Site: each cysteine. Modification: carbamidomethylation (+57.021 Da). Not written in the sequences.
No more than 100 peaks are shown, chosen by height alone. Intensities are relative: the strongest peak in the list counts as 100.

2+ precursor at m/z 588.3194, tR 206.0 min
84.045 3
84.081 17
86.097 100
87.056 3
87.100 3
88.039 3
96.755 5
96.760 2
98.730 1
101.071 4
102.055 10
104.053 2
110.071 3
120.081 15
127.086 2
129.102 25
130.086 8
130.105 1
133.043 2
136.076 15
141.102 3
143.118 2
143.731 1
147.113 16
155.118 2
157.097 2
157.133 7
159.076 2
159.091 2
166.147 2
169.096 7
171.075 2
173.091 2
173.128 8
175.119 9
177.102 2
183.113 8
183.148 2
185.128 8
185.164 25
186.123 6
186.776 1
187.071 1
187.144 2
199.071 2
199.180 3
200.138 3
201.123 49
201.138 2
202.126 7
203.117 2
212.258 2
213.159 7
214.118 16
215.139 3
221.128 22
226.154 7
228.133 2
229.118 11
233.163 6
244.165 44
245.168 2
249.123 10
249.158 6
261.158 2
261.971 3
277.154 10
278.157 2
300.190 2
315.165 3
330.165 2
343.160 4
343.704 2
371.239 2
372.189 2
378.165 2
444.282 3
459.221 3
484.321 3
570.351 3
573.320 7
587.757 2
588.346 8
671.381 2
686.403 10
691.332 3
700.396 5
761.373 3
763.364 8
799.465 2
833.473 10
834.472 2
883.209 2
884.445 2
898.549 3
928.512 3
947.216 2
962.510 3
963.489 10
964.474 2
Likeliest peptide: GGVEFIESIPK (0.99)
Mods: none
Monoisotopic mass: 1174.6234 Da
Matched intensity: 47%
Bond coverage: 7 of 10
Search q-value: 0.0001
Order not fixed by the main ion series: G1-V3, S8-I9
Ions assigned:
imm E-H2O 84.05
imm K-NH3 84.08
imm L/I 86.10
a2 87.06
imm L/I isotope 87.10
imm E 102.06
imm F 120.08
y1-H2O 129.10
y1-NH3 130.09
y1-H2O isotope 130.11
y1 147.11
a3 186.12
b3 214.12
y2-H2O 226.15
y2 244.17
y2 isotope 245.17
a4 315.17
int(IES) 330.17
b4 343.16
y6++ 343.70
y4 444.28
y5 573.32
y6 686.40
y7 833.47
y7 isotope 834.47
y8 962.51
Likely interfering peptide: TFEVTDLPVR (2+), giving y1 175.12, b2 249.12, y3 371.24, b3 378.17, y4 484.32, y6 700.40, y7 799.47, y8 928.51

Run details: This one is from Trichoplax sp. H2. Experimental condition: material: whole animals. Proteins were proteolysed with trypsin. Which instrument and fragmentation? Q Exactive and HCD.